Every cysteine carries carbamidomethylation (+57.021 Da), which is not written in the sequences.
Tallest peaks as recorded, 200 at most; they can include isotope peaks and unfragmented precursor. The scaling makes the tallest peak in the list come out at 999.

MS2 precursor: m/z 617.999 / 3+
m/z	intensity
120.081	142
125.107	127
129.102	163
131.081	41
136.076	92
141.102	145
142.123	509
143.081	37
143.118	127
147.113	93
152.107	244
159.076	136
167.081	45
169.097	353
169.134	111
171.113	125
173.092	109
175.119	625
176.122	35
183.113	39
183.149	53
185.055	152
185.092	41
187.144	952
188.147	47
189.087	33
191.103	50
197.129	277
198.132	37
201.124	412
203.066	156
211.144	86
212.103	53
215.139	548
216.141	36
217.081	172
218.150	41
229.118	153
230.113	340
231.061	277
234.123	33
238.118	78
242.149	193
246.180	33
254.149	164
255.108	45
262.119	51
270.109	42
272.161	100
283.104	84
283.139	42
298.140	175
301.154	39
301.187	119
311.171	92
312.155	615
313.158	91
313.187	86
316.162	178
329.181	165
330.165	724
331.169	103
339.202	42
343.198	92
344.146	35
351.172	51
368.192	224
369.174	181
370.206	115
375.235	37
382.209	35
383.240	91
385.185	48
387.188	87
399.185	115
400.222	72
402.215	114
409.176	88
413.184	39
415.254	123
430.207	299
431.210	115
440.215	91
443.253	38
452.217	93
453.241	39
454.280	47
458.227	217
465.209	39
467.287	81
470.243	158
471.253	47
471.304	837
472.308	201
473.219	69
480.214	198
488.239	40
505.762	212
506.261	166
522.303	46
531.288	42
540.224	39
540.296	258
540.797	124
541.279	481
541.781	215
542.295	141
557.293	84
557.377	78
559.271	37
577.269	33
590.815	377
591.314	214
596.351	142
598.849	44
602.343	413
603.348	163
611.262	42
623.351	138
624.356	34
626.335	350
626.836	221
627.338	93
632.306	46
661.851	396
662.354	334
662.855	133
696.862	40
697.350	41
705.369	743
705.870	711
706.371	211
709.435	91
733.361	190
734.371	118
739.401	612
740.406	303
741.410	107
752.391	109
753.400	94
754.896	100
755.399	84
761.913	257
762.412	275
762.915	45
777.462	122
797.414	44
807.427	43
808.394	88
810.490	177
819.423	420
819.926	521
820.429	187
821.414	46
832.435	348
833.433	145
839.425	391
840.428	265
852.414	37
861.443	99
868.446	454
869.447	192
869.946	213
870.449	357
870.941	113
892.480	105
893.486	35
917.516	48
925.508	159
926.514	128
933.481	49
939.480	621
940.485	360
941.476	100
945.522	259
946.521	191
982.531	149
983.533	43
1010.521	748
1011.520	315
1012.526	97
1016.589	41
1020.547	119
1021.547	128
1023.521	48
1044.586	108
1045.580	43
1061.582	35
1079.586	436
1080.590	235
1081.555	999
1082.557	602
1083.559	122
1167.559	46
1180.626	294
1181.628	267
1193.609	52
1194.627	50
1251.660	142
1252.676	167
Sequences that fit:
- LTDLSAAVAAAEHMPAKR [0.99]
Modifications: none
Intensity explained: 65%
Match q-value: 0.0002
Order taken from the database: L1-T2, P15-K17
Explained peaks:
internal SA-CO: 131.081
internal PA-CO: 141.102
internal AA: 143.081
internal AV-CO: 143.118
internal SA: 159.076
internal PA: 169.097
internal AV: 171.113
y1: 175.119
y1+i: 176.122
internal LS-H2O: 183.113
a2: 187.144
a2+i: 188.147
internal TD-CO: 189.087
b2-H2O: 197.129
b2-H2O+i: 198.132
internal LS: 201.124
internal SAA-H2O: 212.103
b2: 215.139
b2+i: 216.141
internal TD: 217.081
internal DL: 229.118
internal SAA: 230.113
internal AAV: 242.149
internal LSA-H2O: 254.149
internal LSA: 272.161
b3-H2O: 312.155
b3-H2O+i: 313.158
internal AAVA: 313.187
internal SAAV: 329.181
b3: 330.165
b3+i: 331.169
internal LSAA: 343.198
y6(2+): 370.206
internal DLSA: 387.188
internal AAEH: 409.176
a4: 415.254
b4: 443.253
y4-NH3: 454.280
y8(2+): 470.243
y4: 471.304
y4+i: 472.308
y9(2+): 505.762
y9(2+)+i: 506.261
y10(2+): 541.279
y10(2+)+i: 541.781
y11(2+): 590.815
y11(2+)+i: 591.314
y5: 602.343
y5+i: 603.348
y12(2+): 626.335
y12(2+)+i: 626.836
y12(2+)+2i: 627.338
y13(2+): 661.851
y13(2+)+i: 662.354
y13(2+)+2i: 662.855
y14-NH3(2+): 696.862
y14(2+): 705.369
y14(2+)+i: 705.870
y14(2+)+2i: 706.371
y6: 739.401
y6+i: 740.406
y6+2i: 741.410
y15(2+): 761.913
y15(2+)+i: 762.412
y15(2+)+2i: 762.915
y16(2+): 819.423
y16(2+)+i: 819.926
y16(2+)+2i: 820.429
b17(2+): 839.425
y17-NH3(2+): 861.443
y7: 868.446
y7+i: 869.447
y8: 939.480
y8+i: 940.485
y8+2i: 941.476
y9: 1010.521
y9+i: 1011.520
y9+2i: 1012.526
y10: 1081.555
y10+i: 1082.557
y10+2i: 1083.559
y11: 1180.626
y11+i: 1181.628
y12: 1251.660
y12+i: 1252.676

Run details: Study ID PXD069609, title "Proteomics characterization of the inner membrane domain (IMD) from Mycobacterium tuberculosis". Origin (species): Mycobacterium tuberculosis TBR27. Conditions of this sample: material: inner membrane domain fraction; medium: Middlebrook 7H9 with OADC. For digestion, trypsin was used. The mass spectrometer used for acquisition was Q Exactive.